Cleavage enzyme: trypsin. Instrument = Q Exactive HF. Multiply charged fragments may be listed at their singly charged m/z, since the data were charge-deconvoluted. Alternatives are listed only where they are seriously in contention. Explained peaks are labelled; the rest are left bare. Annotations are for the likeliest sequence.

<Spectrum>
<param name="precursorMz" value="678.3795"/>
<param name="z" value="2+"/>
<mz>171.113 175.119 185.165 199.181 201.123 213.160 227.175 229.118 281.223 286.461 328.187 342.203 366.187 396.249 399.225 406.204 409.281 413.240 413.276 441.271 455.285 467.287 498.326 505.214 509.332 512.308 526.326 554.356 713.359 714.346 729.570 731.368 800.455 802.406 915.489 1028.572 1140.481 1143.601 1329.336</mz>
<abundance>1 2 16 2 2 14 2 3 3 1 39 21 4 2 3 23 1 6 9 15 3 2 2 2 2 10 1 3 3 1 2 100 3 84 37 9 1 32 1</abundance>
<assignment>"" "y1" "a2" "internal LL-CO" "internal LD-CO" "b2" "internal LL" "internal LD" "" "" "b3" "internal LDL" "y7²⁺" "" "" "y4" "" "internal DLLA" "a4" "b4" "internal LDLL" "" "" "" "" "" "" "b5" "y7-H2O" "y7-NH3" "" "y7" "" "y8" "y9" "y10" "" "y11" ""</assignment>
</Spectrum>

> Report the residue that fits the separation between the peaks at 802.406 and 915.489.
It works out to 113.083, which fits leucine or isoleucine (L/I) (residue mass 113.084).

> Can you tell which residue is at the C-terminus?
Arginine, written R.

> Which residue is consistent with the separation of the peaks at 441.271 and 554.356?
Measured gap 113.085 versus residue mass 113.084: a match to leucine or isoleucine (L/I).

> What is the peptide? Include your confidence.
#1 VLDLLAPLDGSSR (secure, 99%)

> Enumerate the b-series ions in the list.
b2, b3, b4 and b5.

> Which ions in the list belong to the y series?
y1, y4, y7, y8, y9, y10 and y11.

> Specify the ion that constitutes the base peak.
The ion observed at m/z 731.368 is y7. It represents the last 7 residues (PLDGSSR), charge 1+.

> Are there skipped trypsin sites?
Count: 0.